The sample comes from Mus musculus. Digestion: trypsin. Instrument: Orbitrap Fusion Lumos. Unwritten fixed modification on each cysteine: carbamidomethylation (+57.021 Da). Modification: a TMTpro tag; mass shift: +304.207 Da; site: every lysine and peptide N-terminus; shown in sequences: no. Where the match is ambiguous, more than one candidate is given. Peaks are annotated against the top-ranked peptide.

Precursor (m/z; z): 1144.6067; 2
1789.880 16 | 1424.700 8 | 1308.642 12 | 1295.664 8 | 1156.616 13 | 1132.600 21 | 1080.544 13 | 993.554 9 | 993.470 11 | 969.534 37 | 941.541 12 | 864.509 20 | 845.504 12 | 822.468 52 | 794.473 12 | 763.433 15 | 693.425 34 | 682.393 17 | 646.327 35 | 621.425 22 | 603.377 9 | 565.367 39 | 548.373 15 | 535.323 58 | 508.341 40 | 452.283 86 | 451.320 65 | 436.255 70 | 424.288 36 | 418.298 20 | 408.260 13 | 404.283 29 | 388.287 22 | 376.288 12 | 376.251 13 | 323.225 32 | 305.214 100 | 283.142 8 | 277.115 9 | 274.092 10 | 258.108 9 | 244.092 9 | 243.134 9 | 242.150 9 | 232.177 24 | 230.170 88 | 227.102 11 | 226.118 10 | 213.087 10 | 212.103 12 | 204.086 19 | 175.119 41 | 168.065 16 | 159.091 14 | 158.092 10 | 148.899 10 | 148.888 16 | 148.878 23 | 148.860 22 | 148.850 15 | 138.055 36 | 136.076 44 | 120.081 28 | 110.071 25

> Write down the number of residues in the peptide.
It contains 13 residues.

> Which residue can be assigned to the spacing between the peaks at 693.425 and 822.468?
Difference 129.043, in line with glutamate (E) (residue mass 129.043).

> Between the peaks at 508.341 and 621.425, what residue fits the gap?
The distance between the peaks is 113.084, which fits the residue mass of leucine or isoleucine (L/I), 113.084.

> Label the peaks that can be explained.
120.08 -> imm. F | 136.08 -> imm. Y | 305.21 -> whole tag | 424.29 -> a1 | 451.32 -> y1 | 452.28 -> b1 | 508.34 -> y2 | 565.37 -> b2 | 621.43 -> y3 | 693.43 -> b3 | 794.47 -> a4 | 822.47 -> b4 | 864.51 -> y5 | 941.54 -> a5 | 969.53 -> b5 | 993.55 -> y6 | 1132.60 -> b6 | 1156.62 -> y7 | 1295.66 -> b7 | 1424.70 -> b8

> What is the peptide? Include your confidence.
#1 FLQEFYYENELGK (0.99)

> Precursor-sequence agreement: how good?
The calculated m/z is 1144.6084, so the error is -1.5 ppm.

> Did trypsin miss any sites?
Missed sites: 0.

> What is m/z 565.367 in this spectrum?
What appears at m/z 565.367 is b2, namely the first 2 residues (FL), charge 1+.

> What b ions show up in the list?
b1, b2, b3, b4, b5, b6, b7 and b8.